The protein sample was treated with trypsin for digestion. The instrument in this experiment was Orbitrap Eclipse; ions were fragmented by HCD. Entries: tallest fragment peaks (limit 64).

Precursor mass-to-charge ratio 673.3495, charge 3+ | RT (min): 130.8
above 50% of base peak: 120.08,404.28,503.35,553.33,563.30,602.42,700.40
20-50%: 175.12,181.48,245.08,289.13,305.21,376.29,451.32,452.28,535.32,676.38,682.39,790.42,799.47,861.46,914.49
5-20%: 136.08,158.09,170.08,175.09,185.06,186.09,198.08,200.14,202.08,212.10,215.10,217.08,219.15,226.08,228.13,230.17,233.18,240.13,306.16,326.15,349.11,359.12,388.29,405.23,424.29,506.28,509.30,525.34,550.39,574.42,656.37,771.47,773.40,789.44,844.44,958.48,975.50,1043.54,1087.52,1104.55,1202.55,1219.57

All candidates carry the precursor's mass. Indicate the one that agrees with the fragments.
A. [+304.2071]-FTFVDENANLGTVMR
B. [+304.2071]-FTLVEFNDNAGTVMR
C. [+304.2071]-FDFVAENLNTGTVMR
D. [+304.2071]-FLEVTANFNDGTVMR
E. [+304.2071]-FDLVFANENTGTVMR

Which one? A, [+304.2071]-FTFVDENANLGTVMR.

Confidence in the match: confident, 99%
Annotated peaks:
- 120.08: imm(F)
- 158.09: y1-NH3
- 175.12: y1
- 186.09: internal NA
- 200.14: internal NL-CO
- 215.10: internal VD
- 217.08: internal DE-CO
- 228.13: internal NL
- 245.08: internal DE
- 289.13: y2-NH3
- 305.21: intact tag
- 306.16: y2
- 359.12: internal DEN
- 405.23: y3
- 424.29: a1
- 452.28: b1
- 506.28: y4
- 525.34: a2
- 535.32: b2-H2O
- 553.33: b2
- 563.30: y5
- 676.38: y6
- 682.39: b3-H2O
- 700.40: b3
- 771.47: a4
- 773.40: y7-NH3
- 790.42: y7
- 799.47: b4
- 844.44: y8-NH3
- 861.46: y8
- 914.49: b5
- 958.48: y9-NH3
- 975.50: y9
- 1043.54: b6
- 1087.52: y10-NH3
- 1104.55: y10
- 1202.55: y11-NH3
- 1219.57: y11